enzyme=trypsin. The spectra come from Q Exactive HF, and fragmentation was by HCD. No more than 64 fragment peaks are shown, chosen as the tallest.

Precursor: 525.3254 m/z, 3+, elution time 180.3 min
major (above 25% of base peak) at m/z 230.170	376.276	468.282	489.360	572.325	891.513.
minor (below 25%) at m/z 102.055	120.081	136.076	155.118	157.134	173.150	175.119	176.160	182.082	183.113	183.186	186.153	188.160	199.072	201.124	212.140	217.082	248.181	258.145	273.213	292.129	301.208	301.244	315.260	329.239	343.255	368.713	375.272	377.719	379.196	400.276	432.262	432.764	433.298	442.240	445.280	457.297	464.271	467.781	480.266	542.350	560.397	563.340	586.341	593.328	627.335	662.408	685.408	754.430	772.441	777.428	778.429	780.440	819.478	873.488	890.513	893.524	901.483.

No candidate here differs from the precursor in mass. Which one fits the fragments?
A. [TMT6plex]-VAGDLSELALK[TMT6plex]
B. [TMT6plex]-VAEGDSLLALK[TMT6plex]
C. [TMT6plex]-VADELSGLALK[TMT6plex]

Candidate A.

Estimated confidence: confident, 99%
Matched peaks:
ion	m/z
imm. E	102.055
tag ion	230.170
a1	301.244
b1	329.239
y1	376.276
b2	400.276
y6++	445.280
b3	457.297
y2	489.360
y3	560.397
b4	572.325
b5	685.408
b6-H2O	754.430
b6	772.441
a7	873.488
b7	901.483